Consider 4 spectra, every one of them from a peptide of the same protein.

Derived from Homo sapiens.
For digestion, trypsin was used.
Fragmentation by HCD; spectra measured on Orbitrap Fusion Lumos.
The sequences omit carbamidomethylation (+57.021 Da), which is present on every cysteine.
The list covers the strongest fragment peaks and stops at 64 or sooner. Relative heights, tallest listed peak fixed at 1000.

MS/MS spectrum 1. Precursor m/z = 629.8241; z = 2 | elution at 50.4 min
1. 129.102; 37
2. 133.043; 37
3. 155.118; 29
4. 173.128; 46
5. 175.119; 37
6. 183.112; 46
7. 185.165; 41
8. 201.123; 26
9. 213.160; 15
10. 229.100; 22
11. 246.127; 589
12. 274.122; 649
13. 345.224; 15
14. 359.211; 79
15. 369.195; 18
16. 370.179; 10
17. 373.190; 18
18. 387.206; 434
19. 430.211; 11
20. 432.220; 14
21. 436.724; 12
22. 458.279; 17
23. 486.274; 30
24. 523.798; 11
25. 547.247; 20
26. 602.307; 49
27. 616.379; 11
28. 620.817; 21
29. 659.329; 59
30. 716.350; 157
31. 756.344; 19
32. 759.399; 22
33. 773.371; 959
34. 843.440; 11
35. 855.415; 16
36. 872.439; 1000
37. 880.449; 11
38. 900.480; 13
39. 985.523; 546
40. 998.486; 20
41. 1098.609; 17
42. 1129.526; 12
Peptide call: CLIVGGGPCGLR
How sure: 99%
Annotated peaks: 133.043 [a1] | 175.119 [y1] | 185.165 [internal IV-CO] | 213.160 [internal IV] | 246.127 [a2] | 274.122 [b2] | 345.224 [y3] | 359.211 [a3] | 369.195 [b3-H2O] | 387.206 [b3] | 436.724 [y9²⁺] | 458.279 [a4] | 486.274 [b4] | 602.307 [y5] | 620.817 [p-H2O²⁺] | 659.329 [y6] | 716.350 [y7] | 756.344 [y8-NH3] | 773.371 [y8] | 855.415 [y9-NH3] | 872.439 [y9] | 985.523 [y10] | 1098.609 [y11]

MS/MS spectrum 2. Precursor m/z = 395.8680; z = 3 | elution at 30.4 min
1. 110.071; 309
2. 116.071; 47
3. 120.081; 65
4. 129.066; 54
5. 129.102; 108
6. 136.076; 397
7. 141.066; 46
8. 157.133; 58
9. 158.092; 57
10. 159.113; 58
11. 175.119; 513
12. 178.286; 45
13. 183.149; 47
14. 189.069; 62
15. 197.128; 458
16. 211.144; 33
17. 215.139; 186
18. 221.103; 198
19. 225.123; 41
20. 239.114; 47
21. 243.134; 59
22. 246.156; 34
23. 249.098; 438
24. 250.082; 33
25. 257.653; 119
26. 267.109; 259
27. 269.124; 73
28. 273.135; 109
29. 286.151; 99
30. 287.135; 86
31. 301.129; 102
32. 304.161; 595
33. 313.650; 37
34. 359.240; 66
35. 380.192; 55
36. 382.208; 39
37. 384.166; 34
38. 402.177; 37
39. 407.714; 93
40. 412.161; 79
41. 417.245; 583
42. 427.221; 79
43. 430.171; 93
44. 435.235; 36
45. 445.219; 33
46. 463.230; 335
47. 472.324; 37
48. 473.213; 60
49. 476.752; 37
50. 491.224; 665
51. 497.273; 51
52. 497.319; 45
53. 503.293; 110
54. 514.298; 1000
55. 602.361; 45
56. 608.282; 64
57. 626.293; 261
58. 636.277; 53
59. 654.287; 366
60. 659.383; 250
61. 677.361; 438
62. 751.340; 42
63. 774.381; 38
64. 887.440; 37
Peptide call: ELEHYPLER
How sure: 99%
Annotated peaks: 110.071 [immonium H] | 136.076 [immonium Y] | 158.092 [y1-NH3] | 175.119 [y1] | 183.149 [internal PL-CO] | 211.144 [internal PL] | 215.139 [a2] | 225.123 [b2-H2O] | 239.114 [internal EH-CO] | 243.134 [b2] | 249.098 [internal EH-H2O] | 257.653 [y4²⁺] | 267.109 [internal EH] | 273.135 [internal HY-CO] | 286.151 [y2-H2O] | 287.135 [y2-NH3] | 301.129 [internal HY] | 304.161 [y2] | 380.192 [internal LEH] | 407.714 [y6²⁺] | 412.161 [internal EHY-H2O] | 417.245 [y3] | 430.171 [internal EHY] | 463.230 [y7-H2O²⁺] | 491.224 [b4-H2O] | 497.273 [y4-NH3] | 514.298 [y4] | 654.287 [b5-H2O] | 677.361 [y5] | 751.340 [b6-H2O]

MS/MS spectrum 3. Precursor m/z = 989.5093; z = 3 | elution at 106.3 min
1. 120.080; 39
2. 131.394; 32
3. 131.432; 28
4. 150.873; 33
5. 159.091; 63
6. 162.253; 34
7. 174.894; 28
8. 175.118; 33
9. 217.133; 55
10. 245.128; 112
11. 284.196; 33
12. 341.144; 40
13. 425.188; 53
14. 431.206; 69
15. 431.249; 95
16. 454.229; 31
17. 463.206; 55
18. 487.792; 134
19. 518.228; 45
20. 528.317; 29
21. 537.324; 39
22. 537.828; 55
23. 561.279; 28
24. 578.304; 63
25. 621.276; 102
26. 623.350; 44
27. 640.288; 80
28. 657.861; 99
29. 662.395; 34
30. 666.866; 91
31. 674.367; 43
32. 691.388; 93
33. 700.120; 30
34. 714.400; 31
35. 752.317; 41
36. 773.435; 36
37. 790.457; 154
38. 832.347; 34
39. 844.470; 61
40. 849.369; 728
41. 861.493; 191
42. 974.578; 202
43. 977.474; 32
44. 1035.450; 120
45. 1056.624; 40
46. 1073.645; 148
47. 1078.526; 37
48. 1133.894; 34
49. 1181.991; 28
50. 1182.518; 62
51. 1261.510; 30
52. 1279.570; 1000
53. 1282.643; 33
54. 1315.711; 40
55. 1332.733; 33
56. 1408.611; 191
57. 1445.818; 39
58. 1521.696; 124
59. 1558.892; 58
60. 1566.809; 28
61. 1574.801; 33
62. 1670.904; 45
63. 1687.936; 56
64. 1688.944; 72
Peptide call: QAHQLLVALVGDSLLEPFWPMGTGCAR
How sure: 99%
Annotated peaks: 120.080 [immonium F] | 159.091 [immonium W] | 175.118 [y1] | 217.133 [internal PF-CO] | 245.128 [internal PF] | 284.196 [internal LVA] | 425.188 [y8²⁺] | 431.206 [internal PFW] | 431.249 [b8²⁺] | 463.206 [y4] | 487.792 [b9²⁺] | 518.228 [y9²⁺] | 528.317 [b10-H2O²⁺] | 537.324 [b10²⁺] | 561.279 [b5-NH3] | 578.304 [b5] | 621.276 [y6] | 623.350 [b12²⁺] | 640.288 [y11²⁺] | 657.861 [b13-H2O²⁺] | 666.866 [b13²⁺] | 674.367 [b6-NH3] | 691.388 [b6] | 714.400 [b14-H2O²⁺] | 752.317 [y7] | 773.435 [b7-NH3] | 790.457 [b7] | 832.347 [y8-NH3] | 844.470 [b16²⁺] | 849.369 [y8] | 861.493 [b8] | 974.578 [b9] | 1035.450 [y9] | 1056.624 [b10-NH3] | 1073.645 [b10] | 1182.518 [y10] | 1279.570 [y11] | 1332.733 [b13] | 1408.611 [y12] | 1445.818 [b14] | 1521.696 [y13] | 1558.892 [b15] | 1670.904 [b16-NH3] | 1687.936 [b16] | 1688.944 [b16+i]

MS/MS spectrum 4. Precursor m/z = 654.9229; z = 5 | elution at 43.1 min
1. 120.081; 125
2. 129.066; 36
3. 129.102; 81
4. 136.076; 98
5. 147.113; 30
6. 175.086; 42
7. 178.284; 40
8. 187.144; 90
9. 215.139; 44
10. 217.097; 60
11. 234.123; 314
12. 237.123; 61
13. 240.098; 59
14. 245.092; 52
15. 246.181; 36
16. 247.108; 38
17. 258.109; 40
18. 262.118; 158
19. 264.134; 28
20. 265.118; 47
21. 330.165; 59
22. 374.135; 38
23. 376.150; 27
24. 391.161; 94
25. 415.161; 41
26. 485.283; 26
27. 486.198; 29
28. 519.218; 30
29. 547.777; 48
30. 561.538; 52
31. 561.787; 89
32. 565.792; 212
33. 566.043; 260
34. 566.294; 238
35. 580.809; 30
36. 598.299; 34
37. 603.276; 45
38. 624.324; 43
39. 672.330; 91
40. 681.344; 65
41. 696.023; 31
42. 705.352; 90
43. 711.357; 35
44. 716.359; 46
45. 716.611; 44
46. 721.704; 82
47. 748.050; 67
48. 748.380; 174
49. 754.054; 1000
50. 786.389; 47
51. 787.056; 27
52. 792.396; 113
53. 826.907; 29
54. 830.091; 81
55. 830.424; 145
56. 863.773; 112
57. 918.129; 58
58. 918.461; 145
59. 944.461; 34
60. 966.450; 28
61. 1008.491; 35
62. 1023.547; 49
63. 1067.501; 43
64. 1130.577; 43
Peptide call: NFEQYTLDPGTRYPNLNSHCVRPHQVK
How sure: 99%
Annotated peaks: 120.081 [immonium F] | 129.102 [y1-H2O] | 136.076 [immonium Y] | 147.113 [y1] | 187.144 [internal TL-CO] | 215.139 [internal TL] | 234.123 [a2] | 237.123 [internal YT-CO] | 240.098 [internal EQ-H2O] | 245.092 [b2-NH3] | 246.181 [y2] | 247.108 [internal YT-H2O] | 258.109 [internal EQ] | 262.118 [b2] | 265.118 [internal YT] | 330.165 [internal TLD] | 374.135 [b3-NH3] | 391.161 [b3] | 519.218 [b4] | 580.809 [y9²⁺] | 624.324 [y10²⁺] | 681.344 [y11²⁺] | 721.704 [y18³⁺] | 754.054 [y19³⁺] | 786.389 [y13-NH3²⁺] | 792.396 [y20³⁺] | 830.091 [y21³⁺] | 830.424 [y21³⁺+i] | 863.773 [y22³⁺] | 918.129 [y23³⁺] | 918.461 [y23³⁺+i] | 966.450 [b24³⁺] | 1023.547 [y8] | 1130.577 [y19²⁺]

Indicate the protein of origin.
[F-actin]-monooxygenase MICAL2 (MICAL2, O94851).